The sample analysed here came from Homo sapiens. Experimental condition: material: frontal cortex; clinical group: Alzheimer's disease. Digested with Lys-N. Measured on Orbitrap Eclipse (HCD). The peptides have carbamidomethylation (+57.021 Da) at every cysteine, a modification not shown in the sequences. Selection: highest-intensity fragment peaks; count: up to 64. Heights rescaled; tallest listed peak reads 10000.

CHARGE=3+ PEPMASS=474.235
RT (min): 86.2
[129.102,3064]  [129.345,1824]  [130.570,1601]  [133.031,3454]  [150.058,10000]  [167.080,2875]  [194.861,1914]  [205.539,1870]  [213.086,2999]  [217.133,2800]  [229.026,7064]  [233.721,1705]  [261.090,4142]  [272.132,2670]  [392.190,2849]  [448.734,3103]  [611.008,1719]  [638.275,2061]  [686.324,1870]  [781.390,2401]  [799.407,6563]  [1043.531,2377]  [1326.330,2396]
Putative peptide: KGHEFSIPFVEM
Assignment confidence: fairly confident
Modified residues: none
Monoisotopic mass: 1419.6857 Da
Backbone bonds with an ion: 5 of 11
Protein match: Tenascin-R (TNR, Q92752)
Protein positions: 1327-1338
Taxon: Homo sapiens
Neutral mass: 1419.683 Da
Residues whose order the peaks leave open: K1-S6, V10-E11
Ions assigned: y1 at 150.058 | b6 at 686.324 | b7 at 799.407 | b8++ at 448.734 | b9 at 1043.531 | y2-H2O at 261.090